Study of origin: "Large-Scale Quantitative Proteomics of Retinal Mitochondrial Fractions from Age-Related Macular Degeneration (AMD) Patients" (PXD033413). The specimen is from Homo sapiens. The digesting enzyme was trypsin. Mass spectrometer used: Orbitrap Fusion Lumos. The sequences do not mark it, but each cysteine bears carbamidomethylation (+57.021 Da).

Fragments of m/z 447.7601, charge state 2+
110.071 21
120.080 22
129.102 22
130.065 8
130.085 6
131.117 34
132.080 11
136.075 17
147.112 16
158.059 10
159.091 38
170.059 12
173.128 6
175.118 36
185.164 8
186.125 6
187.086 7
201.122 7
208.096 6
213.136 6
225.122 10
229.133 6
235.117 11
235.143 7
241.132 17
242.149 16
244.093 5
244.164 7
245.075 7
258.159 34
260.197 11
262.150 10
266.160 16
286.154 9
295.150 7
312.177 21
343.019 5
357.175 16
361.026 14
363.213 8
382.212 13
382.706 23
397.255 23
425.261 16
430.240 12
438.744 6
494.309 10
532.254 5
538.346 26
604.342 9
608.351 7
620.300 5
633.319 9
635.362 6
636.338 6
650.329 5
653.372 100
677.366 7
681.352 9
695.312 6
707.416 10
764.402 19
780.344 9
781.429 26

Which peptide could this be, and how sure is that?
LQDLIHR
ID confidence: 95%
Other candidates: nothing close

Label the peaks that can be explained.
110.071 (immonium H), 175.118 (y1+), 225.122 (b2-NH3+), 242.149 (b2+), 244.093 (int QD), 295.150 (y2-NH3+), 312.177 (y2+), 357.175 (b3+), 382.212 (y6-H2O++), 382.706 (y6-NH3++), 425.261 (y3+), 538.346 (y4+), 635.362 (y5-H2O+), 636.338 (y5-NH3+), 653.372 (y5+), 764.402 (y6-NH3+), 781.429 (y6+)

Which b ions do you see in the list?
b2 and b3.

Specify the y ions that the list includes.
y1, y2, y3, y4, y5 and y6.

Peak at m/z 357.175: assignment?
At m/z 357.175: b3+, corresponding to the first 3 residues (LQD), charge 1+.